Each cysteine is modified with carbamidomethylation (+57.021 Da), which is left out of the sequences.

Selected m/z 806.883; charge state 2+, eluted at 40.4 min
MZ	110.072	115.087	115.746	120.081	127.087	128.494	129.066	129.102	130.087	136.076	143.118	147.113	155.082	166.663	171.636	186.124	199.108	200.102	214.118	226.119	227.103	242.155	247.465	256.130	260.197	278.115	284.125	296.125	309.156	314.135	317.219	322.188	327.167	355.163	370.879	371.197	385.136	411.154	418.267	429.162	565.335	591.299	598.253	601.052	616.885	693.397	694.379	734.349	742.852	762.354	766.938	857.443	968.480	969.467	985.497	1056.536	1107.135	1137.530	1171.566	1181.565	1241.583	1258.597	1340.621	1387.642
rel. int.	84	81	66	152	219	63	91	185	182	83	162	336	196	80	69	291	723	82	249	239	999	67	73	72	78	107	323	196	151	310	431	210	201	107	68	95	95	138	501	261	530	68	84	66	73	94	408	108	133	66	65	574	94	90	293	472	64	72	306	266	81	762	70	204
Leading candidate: AGPESDAQYQ(+0.98)FTGIK (0.99)
Formula: C71H105N17O26; Calculated mass: 1611.7417 Da; Explained intensity: 74%; Bond coverage: 13 of 14; Source protein: ATP synthase F(0) complex subunit k, mitochondrial (ATP5MK, Q96IX5); Order not shown by the fragments: A1-G2
Annotation:
120.081: immonium F
127.087: internal GP-CO
129.066: b_2
129.102: y_1-H2O
130.087: y_1-NH3
136.076: immonium Y
147.113: y_1
155.082: internal GP
199.108: internal PE-CO
200.102: internal AQ
226.119: b_3
227.103: internal PE
260.197: y_2
284.125: internal GPE
296.125: internal PES-H2O
314.135: internal PES
317.219: y_3
327.167: a_4
355.163: b_4
418.267: y_4
429.162: internal PESD
565.335: y_5
694.379: y_6
742.852: y_13 2+
762.354: y_14-H2O 2+
857.443: y_7
968.480: y_8-NH3
985.497: y_8
1056.536: y_9
1171.566: y_10
1258.597: y_11
1387.642: y_12

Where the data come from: Taxon: Homo sapiens. Sample conditions: clinical group: histologically normal; time: adult; material: kidney; extract: basic reversed-phase peptide fractionation; method: basic reversed-phase fractionation, LTQ Orbitrap Velos; fraction: 19. The protein sample was treated with trypsin for digestion. Fragmentation: HCD.